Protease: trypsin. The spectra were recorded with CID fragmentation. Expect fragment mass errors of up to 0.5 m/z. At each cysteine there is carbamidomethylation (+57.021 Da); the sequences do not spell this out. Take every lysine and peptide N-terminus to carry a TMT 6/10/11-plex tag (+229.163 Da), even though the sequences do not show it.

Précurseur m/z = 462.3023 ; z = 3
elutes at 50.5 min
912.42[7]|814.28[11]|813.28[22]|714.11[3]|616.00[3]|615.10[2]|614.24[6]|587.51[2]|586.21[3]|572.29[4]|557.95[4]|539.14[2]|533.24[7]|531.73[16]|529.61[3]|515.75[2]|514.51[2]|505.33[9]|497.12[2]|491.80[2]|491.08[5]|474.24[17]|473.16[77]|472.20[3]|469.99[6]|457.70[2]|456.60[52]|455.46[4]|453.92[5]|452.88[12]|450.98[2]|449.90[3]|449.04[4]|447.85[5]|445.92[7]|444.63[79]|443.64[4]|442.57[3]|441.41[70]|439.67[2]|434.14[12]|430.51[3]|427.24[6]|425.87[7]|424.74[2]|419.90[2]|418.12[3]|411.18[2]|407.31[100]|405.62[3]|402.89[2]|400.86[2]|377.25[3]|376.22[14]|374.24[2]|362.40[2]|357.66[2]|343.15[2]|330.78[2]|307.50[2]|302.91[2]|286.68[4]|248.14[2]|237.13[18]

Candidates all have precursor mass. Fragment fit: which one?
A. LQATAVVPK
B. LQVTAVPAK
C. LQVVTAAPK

Pick A, LQATAVVPK. How many b and y ions match? 10 for A, 5 for B and 7 for C.

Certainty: 0.98
Ion assignments: 407.31 = b_6^2, 473.16 = y_2, 813.28 = b_6, 237.13 = y_2^2, 474.24 = y_2 M+1, 376.22 = y_1, 814.28 = b_6 M+1, 505.33 = b_8^2, 912.42 = b_7, 572.29 = y_3, 377.25 = y_1 M+1